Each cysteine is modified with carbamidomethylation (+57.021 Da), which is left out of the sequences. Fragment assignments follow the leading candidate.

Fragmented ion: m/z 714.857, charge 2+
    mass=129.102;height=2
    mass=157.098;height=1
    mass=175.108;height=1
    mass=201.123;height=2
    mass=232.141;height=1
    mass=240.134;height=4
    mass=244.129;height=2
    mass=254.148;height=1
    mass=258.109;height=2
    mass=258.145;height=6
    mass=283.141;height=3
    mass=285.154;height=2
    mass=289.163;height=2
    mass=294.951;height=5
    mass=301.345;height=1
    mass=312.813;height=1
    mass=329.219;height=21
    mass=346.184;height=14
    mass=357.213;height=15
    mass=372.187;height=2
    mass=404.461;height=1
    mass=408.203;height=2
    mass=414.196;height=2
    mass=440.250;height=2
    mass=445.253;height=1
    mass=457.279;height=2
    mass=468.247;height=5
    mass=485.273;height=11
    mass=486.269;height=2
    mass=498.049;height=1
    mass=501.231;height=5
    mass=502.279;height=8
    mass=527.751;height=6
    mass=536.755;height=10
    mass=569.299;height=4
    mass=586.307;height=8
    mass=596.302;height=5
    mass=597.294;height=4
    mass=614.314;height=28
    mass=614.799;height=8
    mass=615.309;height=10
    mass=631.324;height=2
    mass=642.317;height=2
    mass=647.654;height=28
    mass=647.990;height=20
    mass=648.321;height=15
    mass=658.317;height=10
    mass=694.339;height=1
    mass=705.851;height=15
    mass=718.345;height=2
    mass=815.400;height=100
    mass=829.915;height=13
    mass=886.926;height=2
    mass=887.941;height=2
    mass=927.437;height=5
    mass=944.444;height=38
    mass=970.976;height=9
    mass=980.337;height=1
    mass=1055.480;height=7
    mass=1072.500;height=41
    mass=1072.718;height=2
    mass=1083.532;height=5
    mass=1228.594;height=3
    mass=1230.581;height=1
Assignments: {"int. GV-CO": 129.102, "int. GV": 157.098, "b(2)": 201.123, "y(2)": 232.141, "b(3)-H2O": 240.134, "int. SGV": 244.129, "int. QQ(deam)": 258.109, "b(3)": 258.145, "int. GVQ": 285.154, "y(3)": 289.163, "a(4)": 329.219, "y(4)": 346.184, "b(4)": 357.213, "int. SGVQ": 372.187, "y(9)^2": 408.203, "int. GVQQ(deam)": 414.196, "y(5)": 445.253, "a(5)": 457.279, "b(5)-NH3": 468.247, "b(5)": 485.273, "y(6)": 502.279, "y(11)-H2O^2": 527.751, "y(11)^2": 536.755, "b(6)-H2O": 596.302, "b(6)-NH3": 597.294, "b(6)": 614.314, "y(13)^2": 614.799, "y(14)^2": 658.317, "b(7)-NH3": 694.339, "parent-H2O^2": 705.851, "y(8)": 718.345, "y(9)": 815.400, "b(9)": 927.437, "y(10)": 944.444, "y(11)-NH3": 1055.480, "y(11)": 1072.500, "b(11)": 1083.532, "y(13)": 1228.594}
Leading candidate: LSGVQQ(deam)PSEGVGGGR [firm, 99%]
Formula: C58H97N19O23
Calculated monoisotopic mass: 1427.7005 Da
Explained intensity: 73%

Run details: Sample source (organism): Homo sapiens. Protease for the digest: trypsin. The peptide ions were fragmented by HCD.